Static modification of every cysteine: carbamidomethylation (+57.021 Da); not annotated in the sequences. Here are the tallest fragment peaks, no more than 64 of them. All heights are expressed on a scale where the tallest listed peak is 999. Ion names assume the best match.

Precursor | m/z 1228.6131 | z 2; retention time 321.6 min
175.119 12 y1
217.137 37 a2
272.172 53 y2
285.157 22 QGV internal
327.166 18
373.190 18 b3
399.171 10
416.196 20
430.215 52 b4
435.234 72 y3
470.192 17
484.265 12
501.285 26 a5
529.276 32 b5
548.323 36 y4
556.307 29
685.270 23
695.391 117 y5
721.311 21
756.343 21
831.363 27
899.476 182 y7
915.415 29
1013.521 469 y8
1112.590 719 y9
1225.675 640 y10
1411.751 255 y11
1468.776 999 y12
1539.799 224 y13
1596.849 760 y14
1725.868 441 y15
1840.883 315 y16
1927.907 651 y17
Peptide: MIQGVSDEGAGWIVNGFFLYPR, 0.99
Chemical formula: C114H166N28O31S
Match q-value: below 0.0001
Protein: Rhoptry protein ROP2A (BN1205_030050, B9QMZ2)
Precursor neutral mass: 2455.212 Da

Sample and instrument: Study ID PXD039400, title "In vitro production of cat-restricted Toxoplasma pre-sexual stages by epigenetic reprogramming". The study's record names Homo sapiens and Toxoplasma gondii RH. Sample details: strain: RH AP2XII-1 mAID / AP2XI-2 mAID; material: infected human foreskin fibroblast cells; genotype: AP2XII-1 and AP2XI-2 conditional double knockdown (auxin-inducible degron); treatment: indole-3-acetic acid (AP2 depletion); time: 48 h; medium: DMEM with 10% fetal bovine serum. The proteins underwent trypsin digestion. Measured on Q Exactive HF.